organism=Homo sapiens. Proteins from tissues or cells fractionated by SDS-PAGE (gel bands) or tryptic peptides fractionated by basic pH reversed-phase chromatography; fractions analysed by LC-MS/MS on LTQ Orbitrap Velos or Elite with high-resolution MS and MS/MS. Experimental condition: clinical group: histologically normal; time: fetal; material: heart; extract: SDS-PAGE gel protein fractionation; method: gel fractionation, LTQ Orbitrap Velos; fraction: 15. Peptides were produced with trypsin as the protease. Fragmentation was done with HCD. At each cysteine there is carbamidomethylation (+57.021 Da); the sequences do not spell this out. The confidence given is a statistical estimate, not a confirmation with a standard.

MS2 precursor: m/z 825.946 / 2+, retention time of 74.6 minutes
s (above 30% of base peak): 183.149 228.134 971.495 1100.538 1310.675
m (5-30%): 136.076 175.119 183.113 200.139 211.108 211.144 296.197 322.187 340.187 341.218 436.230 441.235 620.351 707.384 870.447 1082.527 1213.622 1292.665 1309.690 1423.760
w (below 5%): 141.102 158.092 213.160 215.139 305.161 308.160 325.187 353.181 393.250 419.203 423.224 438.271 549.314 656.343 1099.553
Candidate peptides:
1. INLPIQ[Deamidated]TYSALNFR, 99%
Elemental formula: C76H119N19O22
Monoisotopic mass: 1649.8777 Da
Intensity explained: 92%
Bonds covered: 12 of 13
Source protein: Desmin (DES, P17661)
Organism: Homo sapiens
Observed mass: 1649.877 Da
Ion assignments: 175.119 y1 +R, 322.187 y2 +F, 436.230 y3 +N, 549.314 y4 +L, 620.351 y5 +A, 707.384 y6 +S, 870.447 y7 +Y, 971.495 y8 +T, 1100.538 y9 +Q[Deamidated], 1213.622 y10 +I, 1310.675 y11 +P, 1423.760 y12 +L, 228.134 b2 +IN, 341.218 b3 +L, 438.271 b4 +P, 158.092 y1-NH3, 305.161 y2-NH3, 419.203 y3-NH3, 1082.527 y9-H2O, 1292.665 y11-H2O, 211.108 b2-NH3, 200.139 a2, 183.149 LP-CO internal, 211.144 LP internal, 325.187 NLP internal, 340.187 PIQ[Deamidated] internal, 441.235 PIQ[Deamidated]T internal, 136.076 imm Y